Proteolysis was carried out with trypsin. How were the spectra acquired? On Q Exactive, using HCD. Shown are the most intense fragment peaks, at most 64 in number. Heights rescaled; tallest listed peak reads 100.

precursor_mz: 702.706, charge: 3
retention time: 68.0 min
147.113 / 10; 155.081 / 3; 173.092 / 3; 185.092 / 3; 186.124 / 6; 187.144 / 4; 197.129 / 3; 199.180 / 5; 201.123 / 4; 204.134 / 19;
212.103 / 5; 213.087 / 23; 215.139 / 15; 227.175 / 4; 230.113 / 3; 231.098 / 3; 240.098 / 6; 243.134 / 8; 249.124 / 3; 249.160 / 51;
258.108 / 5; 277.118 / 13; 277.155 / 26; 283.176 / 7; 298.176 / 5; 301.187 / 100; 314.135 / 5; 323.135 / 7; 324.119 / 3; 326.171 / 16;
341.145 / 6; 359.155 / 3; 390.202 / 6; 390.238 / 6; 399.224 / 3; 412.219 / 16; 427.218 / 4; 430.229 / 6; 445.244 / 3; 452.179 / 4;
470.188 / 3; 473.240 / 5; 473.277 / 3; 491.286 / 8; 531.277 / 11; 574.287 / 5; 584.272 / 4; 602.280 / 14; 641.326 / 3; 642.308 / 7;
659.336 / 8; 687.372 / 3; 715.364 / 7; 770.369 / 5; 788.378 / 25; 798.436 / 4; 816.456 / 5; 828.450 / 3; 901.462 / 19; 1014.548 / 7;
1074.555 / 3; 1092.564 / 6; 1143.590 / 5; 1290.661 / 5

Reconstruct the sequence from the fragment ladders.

For precursor m/z 702.706 and charge 3+: neutral mass 2105.096 Da.

y series, C-terminal residue first, counted from water plus a proton (19.018):
y1 147.113: +128.095 = K
y2 204.134: +57.021 = G
y3 301.187: +97.053 = P
y4 430.229: +129.042 = E
y5 531.277: +101.048 = T
y6 659.336: +128.059 = Q
y7 788.378: +129.042 = E
y8 901.462: +113.084 = L/I
y9 1014.548: +113.086 = L/I
y10 1143.590: +129.042 = E
y11 1290.661: +147.071 = F
MH+ exceeds the last y ion by 815.44, corresponding to residues left unassigned

Reading the b ions from the N-terminus, with a proton (1.007) as the start:
b2 277.155: +276.148 = possibly L/I + Y (order not shown)
b3 390.238: +113.083 = L/I
b4 491.286: +101.048 = T
b? 816.456: +325.170 = residues left unassigned
b? 1092.564: +276.108 = possibly E + F (order not shown)

Partial sequence: [276.148]LT[325.170]FELLEQTEPGK. Leu and Ile weigh the same, so both are written L.

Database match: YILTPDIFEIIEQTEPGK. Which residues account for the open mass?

276.148 Da is YI, whose residues add up to 276.147.
325.170 Da is PDI, whose residues add up to 325.164.
Calculated mass 2105.093 Da; observed 2105.096 Da.

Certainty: confident
Fragment assignments:
147.113,y1+
155.081,internal-PG
185.092,internal-PD-CO
186.124,y2-H2O+
187.144,internal-LT-CO
197.129,internal-LT-H2O
199.180,internal-IL-CO
204.134,y2+
212.103,internal-QT-H2O
213.087,internal-PD
215.139,internal-LT
227.175,internal-IL
230.113,internal-QT
231.098,internal-TE
240.098,internal-EQ-H2O
243.134,internal-EI
249.124,internal-FE-CO
249.160,a2+
258.108,internal-EQ
277.118,internal-FE
277.155,b2+
283.176,y3-H2O+
301.187,y3+
314.135,internal-TPD
326.171,internal-PDI
341.145,internal-EQT-H2O
359.155,internal-EQT
390.202,internal-IFE
390.238,b3+
412.219,y4-H2O+
427.218,internal-LTPD
430.229,y4+
473.240,internal-PDIF
473.277,b4-H2O+
491.286,b4+
531.277,y5+
602.280,internal-PDIFE
641.326,y6-H2O+
642.308,y6-NH3+
659.336,y6+
715.364,internal-PDIFEI
770.369,y7-H2O+
788.378,y7+
798.436,b7-H2O+
816.456,b7+
901.462,y8+
1014.548,y9+
1074.555,b9-H2O+
1092.564,b9+
1143.590,y10+
1290.661,y11+